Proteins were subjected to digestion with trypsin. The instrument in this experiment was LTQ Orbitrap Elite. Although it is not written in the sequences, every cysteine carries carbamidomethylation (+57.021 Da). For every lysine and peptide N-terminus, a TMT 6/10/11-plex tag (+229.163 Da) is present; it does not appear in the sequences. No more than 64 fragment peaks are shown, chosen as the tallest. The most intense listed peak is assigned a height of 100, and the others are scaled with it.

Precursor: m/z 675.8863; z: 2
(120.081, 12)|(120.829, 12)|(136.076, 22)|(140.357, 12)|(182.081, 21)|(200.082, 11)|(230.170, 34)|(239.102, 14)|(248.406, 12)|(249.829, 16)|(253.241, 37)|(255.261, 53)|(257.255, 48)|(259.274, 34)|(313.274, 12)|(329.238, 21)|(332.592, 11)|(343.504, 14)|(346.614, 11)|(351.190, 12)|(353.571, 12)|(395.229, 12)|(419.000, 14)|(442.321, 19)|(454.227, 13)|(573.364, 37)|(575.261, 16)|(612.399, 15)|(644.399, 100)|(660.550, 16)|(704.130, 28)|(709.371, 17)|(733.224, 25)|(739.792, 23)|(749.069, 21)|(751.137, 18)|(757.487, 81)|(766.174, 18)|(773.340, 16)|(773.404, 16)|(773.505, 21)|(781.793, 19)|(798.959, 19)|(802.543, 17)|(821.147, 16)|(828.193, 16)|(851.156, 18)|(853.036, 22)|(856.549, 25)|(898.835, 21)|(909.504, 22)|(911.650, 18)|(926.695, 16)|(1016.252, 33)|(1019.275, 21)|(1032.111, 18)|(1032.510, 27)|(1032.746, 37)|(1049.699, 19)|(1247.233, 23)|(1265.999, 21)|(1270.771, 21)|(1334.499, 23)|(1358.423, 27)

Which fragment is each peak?
182.081 is y1 +Y | 239.102 is y2 +G | 329.238 is b1 +V | 442.321 is b2 +L | 573.364 is b3 +M | 644.399 is b4 +A | 757.487 is b5 +L | 856.549 is b6 +V | 136.076 is imm Y | 230.170 is tag ion

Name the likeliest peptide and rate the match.
VLMALVAQGGY
How sure: 99%
Other contenders: n/a

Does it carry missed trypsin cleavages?
The peptide contains none.